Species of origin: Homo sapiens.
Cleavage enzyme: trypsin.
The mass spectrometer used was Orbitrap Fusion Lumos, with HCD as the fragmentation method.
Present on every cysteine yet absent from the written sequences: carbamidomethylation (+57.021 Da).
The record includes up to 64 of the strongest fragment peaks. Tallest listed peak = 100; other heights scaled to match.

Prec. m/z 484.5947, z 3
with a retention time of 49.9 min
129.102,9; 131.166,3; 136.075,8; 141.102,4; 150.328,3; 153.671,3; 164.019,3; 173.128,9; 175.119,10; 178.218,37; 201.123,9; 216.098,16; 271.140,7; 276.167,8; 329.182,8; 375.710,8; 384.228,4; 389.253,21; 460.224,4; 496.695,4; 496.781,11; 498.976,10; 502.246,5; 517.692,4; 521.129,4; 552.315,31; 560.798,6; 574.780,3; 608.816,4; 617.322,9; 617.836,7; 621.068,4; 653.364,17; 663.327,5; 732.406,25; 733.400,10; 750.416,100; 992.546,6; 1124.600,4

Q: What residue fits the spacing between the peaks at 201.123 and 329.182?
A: The two peaks differ by 128.059; this matches glutamine (Q), residue mass 128.059.

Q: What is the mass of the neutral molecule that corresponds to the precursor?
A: 1450.762 Da; that is (m/z − 1.00728) times 3.

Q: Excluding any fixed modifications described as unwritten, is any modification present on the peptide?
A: Yes, the peptide carries a diglycine remnant of ubiquitin on K5.

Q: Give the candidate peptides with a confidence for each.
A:
  LSQMK[GG]PTYLTR, very strong, 99%

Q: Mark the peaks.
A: 750.416 y6+; 552.315 y4+; 732.406 y6-H2O+; 389.253 y3+; 653.364 y5+; 216.098 SQ internal; 496.781 y7++; 175.119 y1+; 617.322 y9-H2O++; 201.123 b2+; 173.128 a2+; 329.182 b3+; 136.075 Imm-Y; 375.710 y6++; 276.167 y2+; 992.546 y7+; 502.246 QMK[GG] internal; 460.224 b4+

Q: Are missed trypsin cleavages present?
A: The peptide contains none.

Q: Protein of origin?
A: Kelch-like protein 11 (KLHL11, Q9NVR0), residues 294 to 304.

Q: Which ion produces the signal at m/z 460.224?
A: Identity of m/z 460.224: b4+ - the first 4 residues (LSQM), charge 1+.